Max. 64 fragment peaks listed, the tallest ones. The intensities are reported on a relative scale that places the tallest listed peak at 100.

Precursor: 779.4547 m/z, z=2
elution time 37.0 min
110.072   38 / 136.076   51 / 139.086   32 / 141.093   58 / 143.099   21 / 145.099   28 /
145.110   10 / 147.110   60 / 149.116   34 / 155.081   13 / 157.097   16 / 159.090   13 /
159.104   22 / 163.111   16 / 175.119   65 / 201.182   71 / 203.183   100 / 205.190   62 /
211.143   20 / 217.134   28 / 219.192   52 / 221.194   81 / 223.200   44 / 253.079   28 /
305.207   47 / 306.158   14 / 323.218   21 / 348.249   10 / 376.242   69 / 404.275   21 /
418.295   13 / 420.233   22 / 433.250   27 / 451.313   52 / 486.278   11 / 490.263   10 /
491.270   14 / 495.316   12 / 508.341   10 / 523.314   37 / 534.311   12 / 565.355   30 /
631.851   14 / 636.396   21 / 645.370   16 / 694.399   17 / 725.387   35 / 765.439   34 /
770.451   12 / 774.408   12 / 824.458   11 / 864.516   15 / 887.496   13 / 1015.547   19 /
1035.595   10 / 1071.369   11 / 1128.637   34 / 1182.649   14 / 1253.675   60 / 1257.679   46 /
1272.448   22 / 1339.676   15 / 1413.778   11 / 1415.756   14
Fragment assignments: 376.24 b1, 451.31 y1, 523.31 b2, 765.44 b4, 636.40 b3, 694.40 y3, 864.52 b5, 1182.65 y7, 770.45 parent-H2O^2, 495.32 a2, 348.25 a1, 1035.60 y6
Putative IDs:
1. (itraq8)-AFLEVNEK(itraq8) (0.99)
Elemental formula: C57[13C]14H116N16[15N]2O20; Precursor mass error: -4.8 ppm; Cleavages seen: 6 of 7; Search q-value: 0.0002; Observed mass: 1556.895 Da; Stretches of unproven order: N6-E7

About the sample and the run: Species sampled: Penaeus vannamei. Sample details: material: hepatopancreas; treatment: white spot syndrome virus infection; time: 12 h post infection. Proteins were proteolysed with trypsin. Instrument = Q Exactive HF.